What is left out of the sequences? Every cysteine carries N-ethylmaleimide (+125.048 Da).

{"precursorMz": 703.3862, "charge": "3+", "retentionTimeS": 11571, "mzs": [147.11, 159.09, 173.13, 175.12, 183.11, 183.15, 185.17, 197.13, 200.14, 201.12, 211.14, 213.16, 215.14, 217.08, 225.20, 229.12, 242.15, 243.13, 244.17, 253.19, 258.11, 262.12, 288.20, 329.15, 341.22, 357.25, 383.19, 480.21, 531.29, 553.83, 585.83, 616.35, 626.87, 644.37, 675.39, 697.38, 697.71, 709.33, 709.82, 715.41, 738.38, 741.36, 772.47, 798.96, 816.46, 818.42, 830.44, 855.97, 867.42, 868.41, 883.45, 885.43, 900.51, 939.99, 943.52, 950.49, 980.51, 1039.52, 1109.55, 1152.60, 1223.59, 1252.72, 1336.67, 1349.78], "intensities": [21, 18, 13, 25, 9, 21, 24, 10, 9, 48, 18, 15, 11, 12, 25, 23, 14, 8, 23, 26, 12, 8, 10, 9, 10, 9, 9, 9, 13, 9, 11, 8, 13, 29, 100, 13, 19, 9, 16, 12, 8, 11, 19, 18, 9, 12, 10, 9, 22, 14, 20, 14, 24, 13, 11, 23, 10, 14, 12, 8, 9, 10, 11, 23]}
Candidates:
1. QEAVSMIPPIVLDVRPTDK: firm, 99%
Modifications: none
Chemical formula: C93H158N24O29S
Mass error: +1.0 ppm
Share of listed intensity explained: 26%
Bonds covered: 9 of 18
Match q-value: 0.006
Protein match: tRNA (cytosine(34)-C(5))-methyltransferase (Nsun2, Q9W4M9)
Protein positions: 161-179
Stretches of unproven order: Q1-E2, V4-I7, P9-V11, R15-D18
Peak assignments: y1 = 147.11; b2 = 258.11; b3 = 329.15; y5 = 616.35; y11(2+) = 626.87; y12(2+) = 675.39; prec-18(3+) = 697.38; prec-17(3+) = 697.71; y6 = 715.41; b7-18 = 741.36; y7 = 830.44; y8 = 943.52; y11 = 1252.72; y12 = 1349.78

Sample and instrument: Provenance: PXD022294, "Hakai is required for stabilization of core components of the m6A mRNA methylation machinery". Sample source (organism): Drosophila melanogaster. The sample: strain: S2R+; material: cells; genotype: control knockdown (lacZ dsRNA). Cleaved with trypsin. Instrument and fragmentation method: Q Exactive Plus, HCD.